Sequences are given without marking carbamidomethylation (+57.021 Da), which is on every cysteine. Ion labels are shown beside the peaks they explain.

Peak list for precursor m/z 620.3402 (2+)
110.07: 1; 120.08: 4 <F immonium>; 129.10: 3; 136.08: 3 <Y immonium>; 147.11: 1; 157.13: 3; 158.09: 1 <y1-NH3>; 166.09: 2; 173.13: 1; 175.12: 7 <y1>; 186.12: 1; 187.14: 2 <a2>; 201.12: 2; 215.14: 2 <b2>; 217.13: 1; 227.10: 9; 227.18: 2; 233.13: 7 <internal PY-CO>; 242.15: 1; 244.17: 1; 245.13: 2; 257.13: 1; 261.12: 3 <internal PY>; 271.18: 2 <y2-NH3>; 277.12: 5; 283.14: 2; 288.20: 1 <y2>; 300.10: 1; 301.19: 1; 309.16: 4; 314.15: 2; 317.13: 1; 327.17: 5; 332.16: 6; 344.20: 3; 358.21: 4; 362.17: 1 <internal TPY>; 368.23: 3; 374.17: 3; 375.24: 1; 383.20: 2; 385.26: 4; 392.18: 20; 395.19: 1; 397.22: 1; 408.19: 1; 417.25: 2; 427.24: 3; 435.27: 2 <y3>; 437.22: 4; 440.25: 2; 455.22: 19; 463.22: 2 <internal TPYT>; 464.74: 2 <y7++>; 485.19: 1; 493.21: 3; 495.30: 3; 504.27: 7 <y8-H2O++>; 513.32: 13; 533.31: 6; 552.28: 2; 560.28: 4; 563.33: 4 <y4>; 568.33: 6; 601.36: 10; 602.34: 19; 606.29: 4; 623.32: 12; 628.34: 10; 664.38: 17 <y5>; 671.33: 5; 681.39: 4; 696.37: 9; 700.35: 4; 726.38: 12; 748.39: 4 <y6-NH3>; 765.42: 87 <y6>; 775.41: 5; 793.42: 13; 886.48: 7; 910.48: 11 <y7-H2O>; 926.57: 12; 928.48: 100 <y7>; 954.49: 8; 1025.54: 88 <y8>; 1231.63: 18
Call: LTPYTTQFLR
Conf.: 99%
Mods: none; Molecular formula: C58H90N14O16; Calculated monoisotopic mass: 1238.6659 Da; Intensity explained: 53%; Neutral mass: 1238.666 Da

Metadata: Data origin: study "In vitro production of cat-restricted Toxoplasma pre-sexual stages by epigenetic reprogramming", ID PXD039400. Species listed for the study: Homo sapiens and Toxoplasma gondii RH. Digestion was done with trypsin. Tandem mass spectra were obtained on Q Exactive HF.